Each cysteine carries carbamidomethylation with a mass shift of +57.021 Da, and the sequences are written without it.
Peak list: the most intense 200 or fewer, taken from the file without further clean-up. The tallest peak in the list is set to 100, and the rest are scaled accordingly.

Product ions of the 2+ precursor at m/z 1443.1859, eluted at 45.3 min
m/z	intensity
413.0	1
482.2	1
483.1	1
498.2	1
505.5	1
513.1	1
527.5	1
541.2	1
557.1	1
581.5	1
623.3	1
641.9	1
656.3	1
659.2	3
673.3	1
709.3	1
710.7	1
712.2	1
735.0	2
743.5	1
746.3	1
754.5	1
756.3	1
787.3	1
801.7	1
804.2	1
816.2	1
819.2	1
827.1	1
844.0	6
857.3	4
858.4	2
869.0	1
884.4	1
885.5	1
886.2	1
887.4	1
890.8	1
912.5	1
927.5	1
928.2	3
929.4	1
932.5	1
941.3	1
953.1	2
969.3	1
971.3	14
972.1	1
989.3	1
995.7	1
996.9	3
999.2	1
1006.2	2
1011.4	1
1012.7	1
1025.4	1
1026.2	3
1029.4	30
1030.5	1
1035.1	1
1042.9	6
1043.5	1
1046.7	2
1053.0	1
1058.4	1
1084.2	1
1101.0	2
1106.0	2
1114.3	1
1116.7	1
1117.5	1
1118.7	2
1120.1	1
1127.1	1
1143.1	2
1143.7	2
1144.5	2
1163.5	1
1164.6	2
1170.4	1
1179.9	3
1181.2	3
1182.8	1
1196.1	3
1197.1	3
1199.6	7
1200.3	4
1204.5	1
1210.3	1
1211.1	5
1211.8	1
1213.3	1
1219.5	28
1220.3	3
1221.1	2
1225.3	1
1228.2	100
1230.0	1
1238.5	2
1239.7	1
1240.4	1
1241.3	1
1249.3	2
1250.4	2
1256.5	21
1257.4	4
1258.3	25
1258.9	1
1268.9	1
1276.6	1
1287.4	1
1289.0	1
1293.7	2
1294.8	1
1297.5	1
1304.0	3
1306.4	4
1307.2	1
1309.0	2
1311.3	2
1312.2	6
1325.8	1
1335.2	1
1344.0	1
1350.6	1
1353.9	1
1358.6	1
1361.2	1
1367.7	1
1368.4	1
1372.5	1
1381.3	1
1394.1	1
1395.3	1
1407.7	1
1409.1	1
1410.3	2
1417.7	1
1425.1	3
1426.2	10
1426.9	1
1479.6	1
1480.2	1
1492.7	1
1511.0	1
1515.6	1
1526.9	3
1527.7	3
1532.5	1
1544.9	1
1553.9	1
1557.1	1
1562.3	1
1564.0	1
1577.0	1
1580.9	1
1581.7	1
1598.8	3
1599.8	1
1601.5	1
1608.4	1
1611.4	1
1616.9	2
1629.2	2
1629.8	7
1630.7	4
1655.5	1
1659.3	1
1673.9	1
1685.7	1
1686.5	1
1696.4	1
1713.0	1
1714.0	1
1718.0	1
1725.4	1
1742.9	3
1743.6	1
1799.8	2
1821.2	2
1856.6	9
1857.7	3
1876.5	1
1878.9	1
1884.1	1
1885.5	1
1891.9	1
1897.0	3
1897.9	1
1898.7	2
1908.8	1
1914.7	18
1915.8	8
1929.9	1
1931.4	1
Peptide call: VVGDRENGSDNLPSSAGSGDKPLSDPAPF [firm, 98%]
Modified residues: none
Chemical formula: C121H189N35O47
Calculated mass: 2884.3475 Da
Precursor error: +3.4 ppm
Share of listed intensity explained: 57%
Bonds covered: 9 of 28
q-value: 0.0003
From protein: Tumor protein D54 (TPD52L2, O43399)
Protein positions: 178-206
Precursor neutral mass: 2884.357 Da
Ions assigned:
1228.2	b25(2+)
1029.4	b10
1219.5	b25-NH3(2+) or b25-H2O(2+)
1258.3	y25(2+)
1256.5	b12
1914.7	b20
971.3	y9
1856.6	y19
1915.8	b20 isotope
1629.8	y17
1312.2	b27(2+)
1630.7	y17 isotope
1257.4	b12 isotope
1527.7	b15
1598.8	b16
1179.9	y24(2+)
1857.7	y19 isotope
1238.5	b12-H2O
1030.5	b10 isotope
1599.8	b16 isotope

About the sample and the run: The sample was obtained from Homo sapiens. Protein cleavage by trypsin. Acquisition was done on LTQ Orbitrap Velos. Fragment tolerance: 0.5 m/z.